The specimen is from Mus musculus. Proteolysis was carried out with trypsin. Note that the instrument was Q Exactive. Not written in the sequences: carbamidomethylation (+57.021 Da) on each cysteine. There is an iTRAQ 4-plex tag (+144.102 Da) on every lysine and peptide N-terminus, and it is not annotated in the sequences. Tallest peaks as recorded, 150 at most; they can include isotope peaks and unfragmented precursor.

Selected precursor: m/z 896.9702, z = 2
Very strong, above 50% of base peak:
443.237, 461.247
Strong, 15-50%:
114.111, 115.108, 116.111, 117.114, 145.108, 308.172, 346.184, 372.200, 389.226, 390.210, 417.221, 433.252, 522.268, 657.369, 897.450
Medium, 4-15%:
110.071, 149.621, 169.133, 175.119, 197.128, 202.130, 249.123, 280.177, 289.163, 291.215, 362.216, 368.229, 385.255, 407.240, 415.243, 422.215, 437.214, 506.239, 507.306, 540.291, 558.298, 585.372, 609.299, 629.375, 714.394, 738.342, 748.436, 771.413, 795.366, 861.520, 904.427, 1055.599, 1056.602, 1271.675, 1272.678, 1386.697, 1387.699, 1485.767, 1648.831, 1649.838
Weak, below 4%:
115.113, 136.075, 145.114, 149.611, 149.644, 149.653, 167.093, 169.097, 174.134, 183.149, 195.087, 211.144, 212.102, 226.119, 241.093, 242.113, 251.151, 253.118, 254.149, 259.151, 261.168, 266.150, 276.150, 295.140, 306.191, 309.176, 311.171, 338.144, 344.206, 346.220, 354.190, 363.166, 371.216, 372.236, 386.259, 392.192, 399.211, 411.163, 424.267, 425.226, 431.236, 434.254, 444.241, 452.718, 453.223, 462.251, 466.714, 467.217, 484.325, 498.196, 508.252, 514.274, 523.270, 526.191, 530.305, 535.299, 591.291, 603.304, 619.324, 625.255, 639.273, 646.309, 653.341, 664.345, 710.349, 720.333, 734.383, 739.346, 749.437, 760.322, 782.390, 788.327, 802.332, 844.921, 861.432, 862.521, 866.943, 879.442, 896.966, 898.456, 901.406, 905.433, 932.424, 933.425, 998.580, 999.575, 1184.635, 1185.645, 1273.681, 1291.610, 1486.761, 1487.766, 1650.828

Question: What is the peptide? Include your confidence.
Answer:
* YVDSEGHLYTVPIR, 0.99

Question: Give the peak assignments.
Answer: 117.114 (tag reporter), 116.111 (tag reporter), 115.108 (tag reporter), 114.111 (tag reporter), 308.172 (b1), 389.226 (b2-H2O), 145.108 (cleaved tag), 522.268 (b3), 175.119 (y1), 385.255 (y3), 1271.675 (y11), 437.214 (internal EGHL), 368.229 (y3-NH3), 1055.599 (y9), 748.436 (y6), 795.366 (b6), 904.427 (a7), 861.520 (y7), 1386.697 (y12), 738.342 (b5), 1272.678 (y11 M+1), 1056.602 (y9 M+1), 280.177 (a1), 110.071 (Imm-H), 585.372 (y5), 1485.767 (y13), 407.240 (b2), 609.299 (b4), 1387.699 (y12 M+1), 998.580 (y8), 862.521 (y7 M+1), 484.325 (y4), 466.714 (b7^2), 710.349 (a5), 411.163 (internal SEGH), 932.424 (b7), 523.270 (b3 M+1), 1184.635 (y10), 749.437 (y6 M+1), 734.383 (y13-H2O^2), 309.176 (b1 M+1), 933.425 (b7 M+1), 1486.761 (y13 M+1), 999.575 (y8 M+1), 1487.766 (y13 M+2), 905.433 (a7 M+1), 467.217 (b7^2 M+1), 386.259 (y3 M+1), 1273.681 (y11 M+2), 136.075 (Imm-Y), 720.333 (b5-H2O), 115.113 (tag reporter), 646.309 (b10-H2O^2), 896.966 (parent^2), 1291.610 (b10-H2O), 739.346 (b5 M+1), 1185.645 (y10 M+1), 591.291 (b4-H2O)